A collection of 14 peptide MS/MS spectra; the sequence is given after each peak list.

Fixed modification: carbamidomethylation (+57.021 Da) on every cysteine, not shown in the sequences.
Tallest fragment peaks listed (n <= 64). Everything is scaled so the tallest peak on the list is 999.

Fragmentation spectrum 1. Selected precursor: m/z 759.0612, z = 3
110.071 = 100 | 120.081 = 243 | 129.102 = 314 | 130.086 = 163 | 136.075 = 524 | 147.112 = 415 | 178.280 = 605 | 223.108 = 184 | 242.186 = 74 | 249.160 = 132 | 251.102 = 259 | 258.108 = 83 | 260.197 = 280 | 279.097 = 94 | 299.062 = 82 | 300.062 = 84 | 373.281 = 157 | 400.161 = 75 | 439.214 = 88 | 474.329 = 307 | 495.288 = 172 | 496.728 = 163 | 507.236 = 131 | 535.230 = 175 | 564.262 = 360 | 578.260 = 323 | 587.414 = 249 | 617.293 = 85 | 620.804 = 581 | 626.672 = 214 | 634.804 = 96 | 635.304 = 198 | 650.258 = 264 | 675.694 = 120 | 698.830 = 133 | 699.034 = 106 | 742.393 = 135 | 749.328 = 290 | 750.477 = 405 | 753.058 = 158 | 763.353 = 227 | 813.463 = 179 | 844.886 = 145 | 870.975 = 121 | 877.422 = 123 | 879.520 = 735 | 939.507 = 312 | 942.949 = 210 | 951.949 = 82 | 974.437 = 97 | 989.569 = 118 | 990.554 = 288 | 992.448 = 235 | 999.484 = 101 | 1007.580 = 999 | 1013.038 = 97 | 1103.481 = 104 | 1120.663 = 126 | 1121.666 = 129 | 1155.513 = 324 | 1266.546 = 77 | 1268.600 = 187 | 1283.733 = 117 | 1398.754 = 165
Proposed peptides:
#1 YSFHDVKDYIQEYLTLLK - 99%
Source protein: E3 ubiquitin-protein ligase RNF213 (RNF213, Q63HN8)
Assigned peaks:
147.11: y1
260.20: y2
373.28: y3
474.33: y4
587.41: y5
750.48: y6
879.52: y7
1007.58: y8
1120.66: y9
1283.73: y10
1398.75: y11
813.46: y13++
870.98: y14++
939.51: y15++
626.67: y15+++
1013.04: y16++
675.69: y16+++
251.10: b2
535.23: b4
650.26: b5
749.33: b6
877.42: b7
439.21: b7++
992.45: b8
496.73: b8++
1155.51: b9
578.26: b9++
1268.60: b10
634.80: b10++
698.83: b11++
763.35: b12++
844.89: b13++
951.95: b15++
129.10: y1-H2O
130.09: y1-NH3
242.19: y2-H2O
989.57: y8-H2O
990.55: y8-NH3
495.29: y8-H2O++
974.44: b8-H2O
942.95: b15-H2O++
999.48: b16-H2O++
223.11: a2
507.24: a4
753.06: parent-H2O+++
258.11: internal QE
279.10: internal DY
400.16: internal FHD
110.07: immonium H
120.08: immonium F
136.08: immonium Y
1121.67: y9 isotope

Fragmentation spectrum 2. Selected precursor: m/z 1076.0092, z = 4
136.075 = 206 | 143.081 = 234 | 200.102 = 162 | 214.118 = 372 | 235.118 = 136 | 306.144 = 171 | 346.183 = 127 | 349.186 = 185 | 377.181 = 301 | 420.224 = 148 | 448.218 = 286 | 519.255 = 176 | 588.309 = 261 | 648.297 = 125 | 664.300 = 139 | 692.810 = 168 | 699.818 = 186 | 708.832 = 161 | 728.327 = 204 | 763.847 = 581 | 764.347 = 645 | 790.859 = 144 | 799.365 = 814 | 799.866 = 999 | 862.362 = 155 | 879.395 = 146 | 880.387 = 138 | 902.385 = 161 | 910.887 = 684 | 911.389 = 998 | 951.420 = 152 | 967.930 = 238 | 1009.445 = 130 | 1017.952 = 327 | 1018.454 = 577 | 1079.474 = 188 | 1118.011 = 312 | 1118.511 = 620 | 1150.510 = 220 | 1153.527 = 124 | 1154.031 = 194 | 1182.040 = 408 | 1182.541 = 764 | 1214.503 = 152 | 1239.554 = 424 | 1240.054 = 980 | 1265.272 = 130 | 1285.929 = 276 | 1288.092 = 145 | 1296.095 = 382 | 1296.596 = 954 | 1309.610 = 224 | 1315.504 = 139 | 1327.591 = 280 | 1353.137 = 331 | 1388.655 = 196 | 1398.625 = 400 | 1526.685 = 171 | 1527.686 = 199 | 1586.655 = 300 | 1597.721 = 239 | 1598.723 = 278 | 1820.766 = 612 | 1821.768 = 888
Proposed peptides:
#1 AAAYAAEANDHELAQAILDGASITLPHGTLCECYDELGNR - 90%
Source protein: Ubiquitin domain-containing protein 1 (UBTD1, Q9HAC8)
Assigned peaks:
346.18: y3
588.31: y5
1315.50: y10
1586.66: y13
862.36: y14++
1820.77: y15
910.89: y15++
1017.95: y17++
1118.01: y19++
1153.53: y20++
1182.04: y21++
1239.55: y22++
1296.10: y23++
143.08: b2
214.12: b3
377.18: b4
448.22: b5
519.26: b6
648.30: b7
1214.50: b12
1327.59: b13
664.30: b13++
1398.63: b14
699.82: b14++
1526.69: b15
763.85: b15++
1597.72: b16
799.37: b16++
1009.45: y17-NH3++
349.19: a4
420.22: a5
200.10: internal AQ
235.12: internal PH
306.14: internal AAY
136.08: immonium Y
764.35: b15++ isotope
799.87: b16++ isotope
911.39: y15++ isotope
1018.45: y17++ isotope
1118.51: y19++ isotope
1154.03: y20++ isotope
1182.54: y21++ isotope
1240.05: y22++ isotope
1296.60: y23++ isotope
1527.69: b15 isotope
1598.72: b16 isotope
1821.77: y15 isotope

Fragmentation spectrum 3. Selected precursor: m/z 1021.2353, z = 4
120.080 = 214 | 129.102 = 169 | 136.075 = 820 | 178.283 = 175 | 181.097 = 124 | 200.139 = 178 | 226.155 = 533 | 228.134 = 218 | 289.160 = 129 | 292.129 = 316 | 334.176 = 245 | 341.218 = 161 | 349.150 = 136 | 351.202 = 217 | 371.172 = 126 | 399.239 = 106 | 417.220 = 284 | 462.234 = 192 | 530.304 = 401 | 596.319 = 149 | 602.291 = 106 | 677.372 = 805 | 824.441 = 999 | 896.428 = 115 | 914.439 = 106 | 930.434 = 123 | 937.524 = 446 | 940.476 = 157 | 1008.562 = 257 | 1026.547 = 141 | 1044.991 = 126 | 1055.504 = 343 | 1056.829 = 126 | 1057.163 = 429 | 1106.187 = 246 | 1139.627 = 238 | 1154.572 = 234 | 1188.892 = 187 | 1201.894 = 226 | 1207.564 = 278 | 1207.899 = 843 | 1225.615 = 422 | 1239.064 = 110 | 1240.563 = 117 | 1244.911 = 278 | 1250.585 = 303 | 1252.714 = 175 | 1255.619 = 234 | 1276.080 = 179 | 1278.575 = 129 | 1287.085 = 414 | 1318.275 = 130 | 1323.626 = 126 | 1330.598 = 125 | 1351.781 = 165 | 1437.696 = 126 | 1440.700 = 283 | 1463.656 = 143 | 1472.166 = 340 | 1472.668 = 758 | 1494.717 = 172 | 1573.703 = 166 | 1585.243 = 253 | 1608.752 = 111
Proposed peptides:
#1 LGYQGTFFPKPWSPCLDVEHNNGPDGCALFFLQNR - 99%
Source protein: Nocturnin (NOCT, Q9UK39)
Assigned peaks:
289.16: y2
417.22: y3
530.30: y4
677.37: y5
824.44: y6
937.52: y7
1008.56: y8
1225.62: y10
1437.70: y12
1494.72: y13
1608.75: y14
930.43: y16++
1287.09: y22++
1330.60: y23++
1472.17: y25++
1056.83: y27+++
1207.56: y31+++
334.18: b3
462.23: b4
914.44: b8
1278.58: y22-NH3++
1463.66: y25-NH3++
602.29: b6-H2O
896.43: b8-H2O
226.16: internal PK
292.13: internal YQ
349.15: internal GYQ
371.17: internal PWS
596.32: internal PKPWS
120.08: immonium F
136.08: immonium Y
1057.16: y27+++ isotope
1207.90: y31+++ isotope
1472.67: y25++ isotope

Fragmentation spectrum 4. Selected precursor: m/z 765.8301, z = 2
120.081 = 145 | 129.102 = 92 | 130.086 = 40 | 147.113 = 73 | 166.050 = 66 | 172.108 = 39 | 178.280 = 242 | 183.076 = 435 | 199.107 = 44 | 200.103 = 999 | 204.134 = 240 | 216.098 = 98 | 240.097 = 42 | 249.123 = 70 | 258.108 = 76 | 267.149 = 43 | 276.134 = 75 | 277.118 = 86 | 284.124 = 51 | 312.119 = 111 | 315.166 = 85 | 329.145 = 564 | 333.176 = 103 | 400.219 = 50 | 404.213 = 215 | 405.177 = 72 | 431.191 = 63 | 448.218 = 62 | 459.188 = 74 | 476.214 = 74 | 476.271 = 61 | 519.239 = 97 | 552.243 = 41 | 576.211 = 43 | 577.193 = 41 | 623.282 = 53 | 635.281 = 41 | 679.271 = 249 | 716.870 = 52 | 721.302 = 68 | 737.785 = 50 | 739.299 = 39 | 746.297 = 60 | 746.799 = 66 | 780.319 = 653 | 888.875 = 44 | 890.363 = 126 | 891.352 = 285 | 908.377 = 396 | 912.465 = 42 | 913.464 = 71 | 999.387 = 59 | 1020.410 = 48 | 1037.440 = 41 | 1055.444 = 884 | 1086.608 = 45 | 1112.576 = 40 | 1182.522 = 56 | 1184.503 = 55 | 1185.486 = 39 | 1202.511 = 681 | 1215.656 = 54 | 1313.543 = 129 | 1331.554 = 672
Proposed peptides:
#1 AQEFFQTCDAEGK - 99%
Source protein: EF-hand calcium-binding domain-containing protein 4B (CRACR2A, Q9BSW2)
Assigned peaks:
147.11: y1
204.13: y2
333.18: y3
404.21: y4
519.24: y5
679.27: y6
780.32: y7
908.38: y8
1055.44: y9
1202.51: y10
1331.55: y11
200.10: b2
329.15: b3
476.21: b4
623.28: b5
129.10: y1-H2O
130.09: y1-NH3
315.17: y3-H2O
890.36: y8-H2O
891.35: y8-NH3
1037.44: y9-H2O
1184.50: y10-H2O
1185.49: y10-NH3
1313.54: y11-H2O
721.30: y12-H2O++
183.08: b2-NH3
312.12: b3-NH3
459.19: b4-NH3
172.11: a2
448.22: a4
240.10: internal QE-H2O
249.12: internal EF-CO
258.11: internal QE
276.13: internal FQ
277.12: internal EF
405.18: internal QEF
552.24: internal QEFF
120.08: immonium F

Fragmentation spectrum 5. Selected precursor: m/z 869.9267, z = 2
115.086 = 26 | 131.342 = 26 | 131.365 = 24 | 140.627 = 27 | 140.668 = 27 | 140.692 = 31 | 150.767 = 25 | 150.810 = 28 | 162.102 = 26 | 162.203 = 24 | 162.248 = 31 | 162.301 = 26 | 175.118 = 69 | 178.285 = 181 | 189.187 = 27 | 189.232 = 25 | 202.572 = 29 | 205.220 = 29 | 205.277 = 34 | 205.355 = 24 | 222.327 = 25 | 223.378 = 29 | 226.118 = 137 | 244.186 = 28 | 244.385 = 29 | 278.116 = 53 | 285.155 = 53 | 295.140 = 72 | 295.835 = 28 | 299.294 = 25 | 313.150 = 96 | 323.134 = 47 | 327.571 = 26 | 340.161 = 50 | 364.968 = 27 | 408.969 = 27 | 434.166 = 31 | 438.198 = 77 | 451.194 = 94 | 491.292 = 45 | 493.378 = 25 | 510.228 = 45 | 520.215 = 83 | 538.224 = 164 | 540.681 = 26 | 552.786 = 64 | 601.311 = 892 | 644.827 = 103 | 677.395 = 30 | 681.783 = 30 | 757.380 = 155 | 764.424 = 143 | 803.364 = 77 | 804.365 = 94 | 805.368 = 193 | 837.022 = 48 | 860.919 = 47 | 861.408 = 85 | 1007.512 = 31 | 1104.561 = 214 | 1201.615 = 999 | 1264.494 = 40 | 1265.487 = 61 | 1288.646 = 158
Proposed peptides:
#1 [Gln->pyro-Glu]-QNPQSPPQDSSVTSKR - 90%
Source protein: Protein deacetylase HDAC6 (HDAC6, Q9UBN7)
Assigned peaks:
175.12: y1
491.29: y4
677.40: y6
764.42: y7
1007.51: y9
1104.56: y10
552.79: y10++
1201.62: y11
601.31: y11++
1288.65: y12
644.83: y12++
757.38: y14++
323.13: b3
451.19: b4
538.22: b5
434.17: b4-NH3
520.22: b5-H2O
295.14: a3
510.23: a5
860.92: parent-H2O++
861.41: parent-NH3++
226.12: internal PQ
313.15: internal PQS
340.16: internal NPQ
438.20: internal PPQD

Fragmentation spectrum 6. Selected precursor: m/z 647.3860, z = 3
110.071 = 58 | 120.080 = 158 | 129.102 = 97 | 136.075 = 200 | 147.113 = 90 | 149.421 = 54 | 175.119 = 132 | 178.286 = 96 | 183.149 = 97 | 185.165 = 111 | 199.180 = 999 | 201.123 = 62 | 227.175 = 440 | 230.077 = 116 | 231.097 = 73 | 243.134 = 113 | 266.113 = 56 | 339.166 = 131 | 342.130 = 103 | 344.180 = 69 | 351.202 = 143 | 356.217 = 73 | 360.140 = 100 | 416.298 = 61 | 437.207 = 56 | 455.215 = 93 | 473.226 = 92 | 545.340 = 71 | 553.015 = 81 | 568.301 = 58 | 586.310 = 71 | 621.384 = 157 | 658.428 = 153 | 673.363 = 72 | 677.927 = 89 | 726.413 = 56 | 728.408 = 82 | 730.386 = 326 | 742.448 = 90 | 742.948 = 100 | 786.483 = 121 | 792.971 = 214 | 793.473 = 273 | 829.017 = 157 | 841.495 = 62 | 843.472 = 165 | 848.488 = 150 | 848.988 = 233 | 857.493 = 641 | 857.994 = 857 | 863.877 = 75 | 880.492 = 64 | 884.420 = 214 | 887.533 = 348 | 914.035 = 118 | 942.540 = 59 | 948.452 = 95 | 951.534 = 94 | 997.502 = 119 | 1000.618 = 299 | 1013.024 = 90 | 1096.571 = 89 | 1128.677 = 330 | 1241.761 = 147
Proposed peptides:
#1 LIETELLQLTQLELKR - 99%
Source protein: E3 ubiquitin-protein ligase LRSAM1 (LRSAM1, Q6UWE0)
Assigned peaks:
175.12: y1
416.30: y3
545.34: y4
658.43: y5
786.48: y6
887.53: y7
1000.62: y8
1128.68: y9
1241.76: y10
621.38: y10++
677.93: y11++
742.45: y12++
792.97: y13++
857.49: y14++
914.04: y15++
227.18: b2
356.22: b3
586.31: b5
848.49: y14-H2O++
848.99: y14-NH3++
568.30: b5-H2O
199.18: a2
231.10: internal ET
243.13: internal IE
342.13: internal ETE-H2O
344.18: internal IET
360.14: internal ETE
473.23: internal IETE
742.95: y12++ isotope
793.47: y13++ isotope
857.99: y14++ isotope

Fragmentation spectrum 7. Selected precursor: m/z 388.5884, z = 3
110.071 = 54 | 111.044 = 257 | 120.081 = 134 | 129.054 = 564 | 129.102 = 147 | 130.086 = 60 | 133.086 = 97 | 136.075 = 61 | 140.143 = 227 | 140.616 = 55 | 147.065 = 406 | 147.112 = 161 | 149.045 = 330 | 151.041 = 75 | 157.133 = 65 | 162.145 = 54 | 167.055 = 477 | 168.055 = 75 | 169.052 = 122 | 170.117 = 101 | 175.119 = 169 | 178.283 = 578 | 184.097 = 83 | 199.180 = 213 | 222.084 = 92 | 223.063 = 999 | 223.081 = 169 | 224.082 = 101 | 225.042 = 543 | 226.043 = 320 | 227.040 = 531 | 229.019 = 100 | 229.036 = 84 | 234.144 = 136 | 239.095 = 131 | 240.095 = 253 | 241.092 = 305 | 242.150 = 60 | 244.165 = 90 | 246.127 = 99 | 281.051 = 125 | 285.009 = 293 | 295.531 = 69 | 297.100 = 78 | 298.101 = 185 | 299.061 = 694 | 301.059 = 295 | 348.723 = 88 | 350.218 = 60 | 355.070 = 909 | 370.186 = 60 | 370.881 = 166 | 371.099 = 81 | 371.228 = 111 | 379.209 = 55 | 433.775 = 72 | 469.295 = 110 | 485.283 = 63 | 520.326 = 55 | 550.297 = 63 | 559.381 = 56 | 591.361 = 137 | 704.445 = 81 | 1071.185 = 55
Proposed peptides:
#1 LLAGLHVLLSK - 90%
Source protein: E3 ubiquitin-protein ligase UBR2 (UBR2, Q8IWV8)
Assigned peaks:
147.11: y1
234.14: y2
559.38: y5
348.72: y6++
433.78: y8++
469.30: y9++
704.45: b7
129.10: y1-H2O
130.09: y1-NH3
199.18: a2
110.07: immonium H

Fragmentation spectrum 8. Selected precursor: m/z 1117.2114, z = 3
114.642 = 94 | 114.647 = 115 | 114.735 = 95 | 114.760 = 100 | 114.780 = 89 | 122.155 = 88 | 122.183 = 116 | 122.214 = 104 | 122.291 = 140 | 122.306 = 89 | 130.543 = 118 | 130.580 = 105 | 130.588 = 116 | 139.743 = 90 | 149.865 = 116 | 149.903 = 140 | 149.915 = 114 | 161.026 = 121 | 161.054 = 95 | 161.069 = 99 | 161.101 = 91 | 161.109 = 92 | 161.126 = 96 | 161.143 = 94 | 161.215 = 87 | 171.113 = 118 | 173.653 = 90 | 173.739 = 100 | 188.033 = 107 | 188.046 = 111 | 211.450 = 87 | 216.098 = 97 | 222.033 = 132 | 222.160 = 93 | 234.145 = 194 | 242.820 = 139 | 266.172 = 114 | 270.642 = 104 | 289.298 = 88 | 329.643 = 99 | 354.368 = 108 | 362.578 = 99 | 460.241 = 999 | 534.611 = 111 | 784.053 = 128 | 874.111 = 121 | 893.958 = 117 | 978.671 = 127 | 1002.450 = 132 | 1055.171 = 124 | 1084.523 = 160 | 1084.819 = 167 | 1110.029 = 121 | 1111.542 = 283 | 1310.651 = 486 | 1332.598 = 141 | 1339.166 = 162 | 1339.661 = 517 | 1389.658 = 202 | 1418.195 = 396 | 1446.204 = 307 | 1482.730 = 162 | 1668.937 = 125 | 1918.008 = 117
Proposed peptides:
#1 GLSQEGTGPPTSAGEGHSRTEDAAQELLLPESK - 90%
Source protein: E3 ubiquitin-protein ligase RNF213 (RNF213, Q63HN8)
Assigned peaks:
234.15: y2
460.24: y4
893.96: y16++
1310.65: y25++
1339.17: y26++
1389.66: y27++
1418.20: y28++
1482.73: y29++
171.11: b2
1332.60: b27++
1111.54: parent-NH3+++
216.10: internal GTG

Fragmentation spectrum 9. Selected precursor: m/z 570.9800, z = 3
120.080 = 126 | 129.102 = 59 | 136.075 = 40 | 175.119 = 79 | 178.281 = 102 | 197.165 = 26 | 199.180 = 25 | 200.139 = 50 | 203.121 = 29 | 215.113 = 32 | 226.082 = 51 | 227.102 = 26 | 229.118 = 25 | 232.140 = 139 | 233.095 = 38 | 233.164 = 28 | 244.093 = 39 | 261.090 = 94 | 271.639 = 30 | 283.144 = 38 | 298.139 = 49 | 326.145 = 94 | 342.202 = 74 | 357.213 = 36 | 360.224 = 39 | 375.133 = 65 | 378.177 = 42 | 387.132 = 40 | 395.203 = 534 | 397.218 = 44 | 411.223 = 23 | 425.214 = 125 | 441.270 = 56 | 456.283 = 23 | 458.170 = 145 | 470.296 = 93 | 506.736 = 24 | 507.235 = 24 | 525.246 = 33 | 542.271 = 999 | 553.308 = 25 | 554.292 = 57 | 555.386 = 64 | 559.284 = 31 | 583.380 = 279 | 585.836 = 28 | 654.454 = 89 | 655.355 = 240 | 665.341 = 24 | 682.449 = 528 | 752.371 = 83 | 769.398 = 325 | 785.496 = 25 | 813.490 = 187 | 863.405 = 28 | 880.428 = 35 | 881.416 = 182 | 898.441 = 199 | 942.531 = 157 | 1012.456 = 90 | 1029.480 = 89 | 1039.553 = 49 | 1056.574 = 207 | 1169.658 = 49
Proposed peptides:
#1 KLDLLVMENLFYGR - 99%
Source protein: 1-phosphatidylinositol 3-phosphate 5-kinase (PIKFYVE, Q9Y2I7)
Assigned peaks:
175.12: y1
232.14: y2
395.20: y3
542.27: y4
271.64: y4++
655.36: y5
769.40: y6
898.44: y7
1029.48: y8
357.21: b3
470.30: b4
583.38: b5
682.45: b6
813.49: b7
942.53: b8
1056.57: b9
1169.66: b10
215.11: y2-NH3
378.18: y3-NH3
525.25: y4-NH3
752.37: y6-NH3
880.43: y7-H2O
881.42: y7-NH3
1012.46: y8-NH3
506.74: y8-NH3++
1039.55: b9-NH3
555.39: a5
654.45: a6
785.50: a7
226.08: internal EN-H2O
229.12: internal LD
233.10: internal ME-CO
244.09: internal EN
261.09: internal ME
342.20: internal LDL
375.13: internal MEN
441.27: internal DLLV
120.08: immonium F
136.08: immonium Y
507.24: y8-NH3++ isotope

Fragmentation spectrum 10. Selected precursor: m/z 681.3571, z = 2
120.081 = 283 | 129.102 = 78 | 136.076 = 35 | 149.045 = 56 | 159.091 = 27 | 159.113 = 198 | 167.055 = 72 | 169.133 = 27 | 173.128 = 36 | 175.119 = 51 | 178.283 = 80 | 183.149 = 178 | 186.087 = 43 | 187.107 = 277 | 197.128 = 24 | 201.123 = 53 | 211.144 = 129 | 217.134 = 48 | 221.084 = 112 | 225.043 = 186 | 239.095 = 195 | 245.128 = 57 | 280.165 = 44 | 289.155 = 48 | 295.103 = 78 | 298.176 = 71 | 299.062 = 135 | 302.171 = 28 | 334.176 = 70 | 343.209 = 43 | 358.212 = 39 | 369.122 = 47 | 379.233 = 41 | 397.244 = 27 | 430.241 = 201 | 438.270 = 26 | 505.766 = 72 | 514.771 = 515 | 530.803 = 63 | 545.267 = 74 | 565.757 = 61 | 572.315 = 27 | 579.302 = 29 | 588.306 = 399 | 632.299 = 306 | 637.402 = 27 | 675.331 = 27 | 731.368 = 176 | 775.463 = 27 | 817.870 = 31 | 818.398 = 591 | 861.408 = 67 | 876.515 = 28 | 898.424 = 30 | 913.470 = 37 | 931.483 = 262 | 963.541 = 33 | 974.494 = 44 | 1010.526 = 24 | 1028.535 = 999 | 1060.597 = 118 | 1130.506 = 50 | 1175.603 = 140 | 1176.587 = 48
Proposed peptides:
#1 SVFPLSVSDSPAR - 99%
Source protein: Protein unc-13 homolog D (UNC13D, Q70J99)
Assigned peaks:
175.12: y1
343.21: y3
430.24: y4
545.27: y5
632.30: y6
731.37: y7
818.40: y8
931.48: y9
1028.54: y10
514.77: y10++
1175.60: y11
588.31: y11++
187.11: b2
334.18: b3
913.47: y9-H2O
1010.53: y10-H2O
505.77: y10-H2O++
579.30: y11-H2O++
159.11: a2
173.13: internal LS-CO
183.15: internal PL-CO
201.12: internal LS
211.14: internal PL
217.13: internal FP-CO
245.13: internal FP
280.17: internal PLS-H2O
298.18: internal PLS
358.21: internal FPL
397.24: internal PLSV
120.08: immonium F

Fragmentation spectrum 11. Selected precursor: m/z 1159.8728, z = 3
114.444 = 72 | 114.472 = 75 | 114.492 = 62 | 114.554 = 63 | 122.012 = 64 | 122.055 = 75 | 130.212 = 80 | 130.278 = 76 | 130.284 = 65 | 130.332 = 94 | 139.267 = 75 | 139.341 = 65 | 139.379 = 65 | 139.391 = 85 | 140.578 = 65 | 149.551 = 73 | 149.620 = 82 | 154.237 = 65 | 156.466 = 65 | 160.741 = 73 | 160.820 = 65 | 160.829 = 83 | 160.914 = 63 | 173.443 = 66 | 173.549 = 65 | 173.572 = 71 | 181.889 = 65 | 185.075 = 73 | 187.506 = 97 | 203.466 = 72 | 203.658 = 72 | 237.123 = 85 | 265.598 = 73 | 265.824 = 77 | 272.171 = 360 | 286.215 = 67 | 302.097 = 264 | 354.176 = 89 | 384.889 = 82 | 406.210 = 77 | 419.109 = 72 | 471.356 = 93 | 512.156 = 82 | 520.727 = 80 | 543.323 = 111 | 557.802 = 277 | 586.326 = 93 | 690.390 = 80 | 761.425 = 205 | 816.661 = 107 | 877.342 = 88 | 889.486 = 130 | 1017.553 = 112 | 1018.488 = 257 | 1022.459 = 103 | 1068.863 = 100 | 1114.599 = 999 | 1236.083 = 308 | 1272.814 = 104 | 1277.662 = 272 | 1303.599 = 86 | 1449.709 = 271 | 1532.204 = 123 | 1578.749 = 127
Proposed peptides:
#1 DADLNSMFLPHENGLSSAEGDYPQQAFTGIPR - 90%
Source protein: Serine/threonine-protein phosphatase 2A regulatory subunit B'' subunit alpha (PPP2R3A, Q06190)
Assigned peaks:
272.17: y2
543.32: y5
690.39: y6
761.43: y7
889.49: y8
1017.55: y9
1114.60: y10
557.80: y10++
1277.66: y11
1449.71: y13
1578.75: y14
1236.08: y23++
1532.20: y28++
302.10: b3
877.34: b8-NH3
354.18: internal PQQ

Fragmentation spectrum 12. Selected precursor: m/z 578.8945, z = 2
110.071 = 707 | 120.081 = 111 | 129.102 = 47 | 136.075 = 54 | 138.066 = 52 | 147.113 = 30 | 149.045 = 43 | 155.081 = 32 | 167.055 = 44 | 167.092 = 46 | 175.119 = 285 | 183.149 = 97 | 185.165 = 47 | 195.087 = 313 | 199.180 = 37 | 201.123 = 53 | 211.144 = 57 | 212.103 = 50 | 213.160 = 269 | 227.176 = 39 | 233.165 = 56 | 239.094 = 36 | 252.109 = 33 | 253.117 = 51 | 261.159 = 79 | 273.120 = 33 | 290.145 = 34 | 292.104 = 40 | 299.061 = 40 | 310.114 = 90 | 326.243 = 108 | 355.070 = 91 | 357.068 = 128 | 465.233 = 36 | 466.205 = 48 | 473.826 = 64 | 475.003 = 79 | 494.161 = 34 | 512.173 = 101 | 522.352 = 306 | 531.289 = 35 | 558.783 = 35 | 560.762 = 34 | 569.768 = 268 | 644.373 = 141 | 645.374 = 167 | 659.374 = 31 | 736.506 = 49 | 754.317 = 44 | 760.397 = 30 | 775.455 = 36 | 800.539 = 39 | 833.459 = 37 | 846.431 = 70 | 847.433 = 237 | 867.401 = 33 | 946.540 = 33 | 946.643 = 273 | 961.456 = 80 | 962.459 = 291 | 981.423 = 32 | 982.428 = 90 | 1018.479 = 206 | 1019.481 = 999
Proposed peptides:
#1 LPPILIIHLK - 90%
Source protein: Ubiquitin carboxyl-terminal hydrolase 32 (USP32, Q8NFA0)
Assigned peaks:
147.11: y1
736.51: y6
946.64: y8
473.83: y8++
522.35: y9++
211.14: b2
129.10: y1-H2O
183.15: a2
110.07: immonium H

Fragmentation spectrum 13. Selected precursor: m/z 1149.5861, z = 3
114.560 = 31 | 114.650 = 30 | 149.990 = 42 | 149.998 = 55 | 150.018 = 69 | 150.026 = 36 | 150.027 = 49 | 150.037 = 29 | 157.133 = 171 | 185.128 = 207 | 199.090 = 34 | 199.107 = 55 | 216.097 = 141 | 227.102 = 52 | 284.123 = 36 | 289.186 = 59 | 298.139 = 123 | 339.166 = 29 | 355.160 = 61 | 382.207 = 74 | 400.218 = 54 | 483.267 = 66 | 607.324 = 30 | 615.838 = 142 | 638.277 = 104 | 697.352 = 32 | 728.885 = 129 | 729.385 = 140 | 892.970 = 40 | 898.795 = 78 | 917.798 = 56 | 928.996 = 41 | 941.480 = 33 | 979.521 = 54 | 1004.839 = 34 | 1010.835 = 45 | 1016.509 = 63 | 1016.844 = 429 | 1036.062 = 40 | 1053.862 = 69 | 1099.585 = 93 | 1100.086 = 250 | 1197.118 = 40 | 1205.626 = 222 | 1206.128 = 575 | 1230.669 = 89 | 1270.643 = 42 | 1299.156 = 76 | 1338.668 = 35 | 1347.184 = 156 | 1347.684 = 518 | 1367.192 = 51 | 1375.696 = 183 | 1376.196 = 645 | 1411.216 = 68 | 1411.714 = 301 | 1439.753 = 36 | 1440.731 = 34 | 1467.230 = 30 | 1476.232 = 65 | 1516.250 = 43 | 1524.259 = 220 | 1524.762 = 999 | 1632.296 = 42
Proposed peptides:
#1 ALSQPEAGPGEPDQLTASLQPEPPAPARPSAGGPR - 90%
Source protein: E3 ubiquitin-protein ligase AMFR (AMFR, Q9UKV5)
Assigned peaks:
483.27: y10++
1230.67: y13
615.84: y13++
728.89: y15++
892.97: y18++
1099.59: y22++
1205.63: y24++
1347.18: y27++
1375.70: y28++
1411.22: y29++
1524.26: y31++
185.13: b2
400.22: b4
697.35: b7
607.32: y13-NH3++
1197.12: y24-NH3++
1338.67: y27-NH3++
1367.19: y28-NH3++
1467.23: y30-NH3++
382.21: b4-H2O
157.13: a2
216.10: internal SAG
284.12: internal PGE
298.14: internal PEA
355.16: internal QPE
729.39: y15++ isotope
1206.13: y24++ isotope

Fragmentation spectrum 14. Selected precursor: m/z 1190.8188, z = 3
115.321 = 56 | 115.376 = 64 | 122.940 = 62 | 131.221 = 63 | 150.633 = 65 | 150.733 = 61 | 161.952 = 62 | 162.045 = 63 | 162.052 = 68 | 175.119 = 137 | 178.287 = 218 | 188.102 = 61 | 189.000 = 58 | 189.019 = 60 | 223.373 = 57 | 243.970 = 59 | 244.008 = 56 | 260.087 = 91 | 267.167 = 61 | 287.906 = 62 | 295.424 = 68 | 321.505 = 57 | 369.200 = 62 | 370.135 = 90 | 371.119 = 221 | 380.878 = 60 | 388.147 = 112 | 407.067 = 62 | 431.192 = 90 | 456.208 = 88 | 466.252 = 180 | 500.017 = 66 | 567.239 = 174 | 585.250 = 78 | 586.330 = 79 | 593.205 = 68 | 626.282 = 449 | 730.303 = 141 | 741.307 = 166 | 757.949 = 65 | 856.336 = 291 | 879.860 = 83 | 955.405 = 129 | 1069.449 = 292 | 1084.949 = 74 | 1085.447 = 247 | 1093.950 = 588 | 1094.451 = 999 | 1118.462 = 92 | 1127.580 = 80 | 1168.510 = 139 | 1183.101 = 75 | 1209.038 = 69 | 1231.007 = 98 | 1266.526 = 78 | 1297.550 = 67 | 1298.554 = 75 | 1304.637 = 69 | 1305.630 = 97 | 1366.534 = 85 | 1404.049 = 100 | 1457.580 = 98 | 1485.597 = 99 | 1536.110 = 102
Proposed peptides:
#1 QSGDLTYDCACLPGFEGQNCEVNVDDCPGHR - 90%
Source protein: Neurogenic locus notch homolog protein 3 (NOTCH3, Q9UM47)
Assigned peaks:
175.12: y1
369.20: y3
466.25: y4
626.28: y5
741.31: y6
856.34: y7
955.41: y8
1069.45: y9
1168.51: y10
1297.55: y11
1457.58: y12
1093.95: y19++
388.15: b4
1084.95: y19-H2O++
1085.45: y19-NH3++
370.14: b4-H2O
371.12: b4-NH3
585.25: b6-NH3
1366.53: b12-H2O
188.10: a2
260.09: internal SGD
431.19: internal PGFE
1094.45: y19++ isotope
1298.55: y11 isotope

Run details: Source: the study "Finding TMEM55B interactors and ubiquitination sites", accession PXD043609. Source organism: Homo sapiens. Adenovirus-expressed TMEM55B-WT-GFP or P66A-GFP in U2OS cells, ±300 µM NaAsO2 for 2 h; GFP-Trap immunoprecipitation, SDS-PAGE gel bands, TCEP/chloroacetamide, chymotrypsin digestion; nanoLC (Ultimate 3000) on Orbitrap Fusion Lumos; Mascot/Proteome Discoverer label-free AUC. Recorded for this sample: strain: U2OS; material: cells; genotype: overexpression of TMEM55B-GFP; extract: GFP immunoprecipitation, gel bands. Mass spectrometer Orbitrap Fusion Lumos, fragmentation HCD.